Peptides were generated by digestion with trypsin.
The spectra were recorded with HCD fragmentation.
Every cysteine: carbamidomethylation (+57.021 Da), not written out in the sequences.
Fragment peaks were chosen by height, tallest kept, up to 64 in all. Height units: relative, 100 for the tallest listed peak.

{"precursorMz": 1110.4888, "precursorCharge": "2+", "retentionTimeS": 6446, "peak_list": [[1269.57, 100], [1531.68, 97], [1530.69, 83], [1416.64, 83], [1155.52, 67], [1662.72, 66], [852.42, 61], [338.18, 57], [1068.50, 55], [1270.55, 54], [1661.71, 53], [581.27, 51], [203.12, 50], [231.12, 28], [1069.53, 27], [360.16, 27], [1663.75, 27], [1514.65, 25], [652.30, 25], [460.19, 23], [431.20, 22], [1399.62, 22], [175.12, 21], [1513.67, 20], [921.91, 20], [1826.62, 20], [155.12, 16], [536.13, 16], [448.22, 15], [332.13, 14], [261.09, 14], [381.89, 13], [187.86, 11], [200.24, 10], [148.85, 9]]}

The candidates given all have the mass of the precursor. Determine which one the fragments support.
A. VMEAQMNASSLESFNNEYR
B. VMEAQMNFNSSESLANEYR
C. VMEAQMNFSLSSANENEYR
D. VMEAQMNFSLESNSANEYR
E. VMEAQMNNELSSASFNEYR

Option: B; peptide: VMEAQMNFNSSESLANEYR.

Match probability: 99%
Peak annotations: {"y1": 175.12, "a2": 203.12, "b2": 231.12, "int. ME": 261.09, "y2": 338.18, "b3": 360.16, "b4": 431.20, "int. MEAQ": 460.19, "y4": 581.27, "y5": 652.30, "y7": 852.42, "y16-H2O++": 921.91, "y9": 1068.50, "y10": 1155.52, "y11": 1269.57, "y12-NH3": 1399.62, "y12": 1416.64, "y13-NH3": 1513.67, "y13": 1530.69, "y13 13C": 1531.68, "y14": 1661.71, "y14 13C": 1662.72}